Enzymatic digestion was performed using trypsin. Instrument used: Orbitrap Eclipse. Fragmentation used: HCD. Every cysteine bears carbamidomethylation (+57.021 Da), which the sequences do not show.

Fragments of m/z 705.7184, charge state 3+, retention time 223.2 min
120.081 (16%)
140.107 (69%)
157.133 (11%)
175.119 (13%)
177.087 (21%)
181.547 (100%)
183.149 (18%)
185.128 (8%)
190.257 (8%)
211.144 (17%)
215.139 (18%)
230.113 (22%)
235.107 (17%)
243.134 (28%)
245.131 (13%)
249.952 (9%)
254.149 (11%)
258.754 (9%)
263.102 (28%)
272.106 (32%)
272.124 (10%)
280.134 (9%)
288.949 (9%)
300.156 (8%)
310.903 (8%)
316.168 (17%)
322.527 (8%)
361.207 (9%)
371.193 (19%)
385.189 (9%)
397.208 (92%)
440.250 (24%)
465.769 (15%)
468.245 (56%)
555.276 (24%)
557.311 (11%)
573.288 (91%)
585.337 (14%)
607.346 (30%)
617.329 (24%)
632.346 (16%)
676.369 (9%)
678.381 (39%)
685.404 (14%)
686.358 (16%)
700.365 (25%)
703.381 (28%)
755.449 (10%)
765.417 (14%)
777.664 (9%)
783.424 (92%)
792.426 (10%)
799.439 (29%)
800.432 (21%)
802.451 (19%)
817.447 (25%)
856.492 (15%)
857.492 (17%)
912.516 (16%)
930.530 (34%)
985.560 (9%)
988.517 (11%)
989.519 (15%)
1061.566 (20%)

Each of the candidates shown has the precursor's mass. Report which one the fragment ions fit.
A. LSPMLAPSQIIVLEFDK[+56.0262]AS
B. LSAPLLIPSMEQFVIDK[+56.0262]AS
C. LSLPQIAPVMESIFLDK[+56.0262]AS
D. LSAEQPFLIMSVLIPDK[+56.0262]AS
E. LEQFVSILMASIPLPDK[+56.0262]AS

The answer is E.

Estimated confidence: very likely, 90%
Ions assigned:
- 120.081: imm(F)
- 177.087: y2
- 215.139: a2
- 243.134: b2
- 316.168: internal-LMA
- 361.207: y3
- 371.193: b3
- 397.208: internal-PDK[+56.0262]
- 440.250: y8-NH3++
- 468.245: internal-PDK[+56.0262]A
- 555.276: y5-H2O
- 573.288: y5
- 607.346: internal-PLPDK[+56.0262]
- 617.329: b5
- 678.381: internal-PLPDK[+56.0262]A
- 686.358: b6-H2O
- 765.417: y7-H2O
- 783.424: y7
- 799.439: y15++
- 817.447: b7
- 912.516: b8-H2O
- 930.530: b8
- 1061.566: b9